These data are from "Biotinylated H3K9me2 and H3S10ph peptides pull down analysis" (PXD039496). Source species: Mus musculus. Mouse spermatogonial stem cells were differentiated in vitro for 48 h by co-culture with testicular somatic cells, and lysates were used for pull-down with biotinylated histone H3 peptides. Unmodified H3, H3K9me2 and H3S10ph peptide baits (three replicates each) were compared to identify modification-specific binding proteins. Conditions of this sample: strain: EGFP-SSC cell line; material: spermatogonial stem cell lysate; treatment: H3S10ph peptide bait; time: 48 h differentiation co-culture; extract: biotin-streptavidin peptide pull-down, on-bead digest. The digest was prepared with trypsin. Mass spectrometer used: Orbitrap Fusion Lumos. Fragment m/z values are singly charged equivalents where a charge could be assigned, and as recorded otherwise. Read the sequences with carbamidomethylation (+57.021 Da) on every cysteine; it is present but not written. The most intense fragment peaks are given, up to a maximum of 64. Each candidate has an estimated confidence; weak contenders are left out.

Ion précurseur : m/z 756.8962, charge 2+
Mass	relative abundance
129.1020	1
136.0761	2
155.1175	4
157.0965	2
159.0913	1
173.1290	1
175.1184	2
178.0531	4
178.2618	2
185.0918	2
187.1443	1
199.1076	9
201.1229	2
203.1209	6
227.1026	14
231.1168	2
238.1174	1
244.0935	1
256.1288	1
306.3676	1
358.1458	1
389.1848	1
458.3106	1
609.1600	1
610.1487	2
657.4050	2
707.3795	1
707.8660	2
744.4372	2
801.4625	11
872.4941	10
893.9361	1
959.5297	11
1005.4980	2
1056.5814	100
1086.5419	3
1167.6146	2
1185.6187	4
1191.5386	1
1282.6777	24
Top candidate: VMPEPSAGSAQGLLR
Certainty: 0.99
Modifications: none; Chemical formula: C64H109N19O21S; Mass error: +0.8 ppm; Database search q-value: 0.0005; Protein's organism: Mus musculus; Precursor neutral mass: 1511.778 Da
Labelled peaks: 175.1184 y1+ | 458.3106 y4+ | 657.4050 y6+ | 744.4372 y7+ | 801.4625 y8+ | 872.4941 y9+ | 959.5297 y10+ | 1056.5814 y11+ | 1185.6187 y12+ | 1282.6777 y13+ | 231.1168 b2+ | 1167.6146 y12-H2O+ | 203.1209 a2+ | 157.0965 int. PS-CO | 185.0918 int. PS | 199.1076 int. PE-CO | 227.1026 int. PE | 238.1174 int. PSA-H2O | 256.1288 int. PSA | 358.1458 int. MPE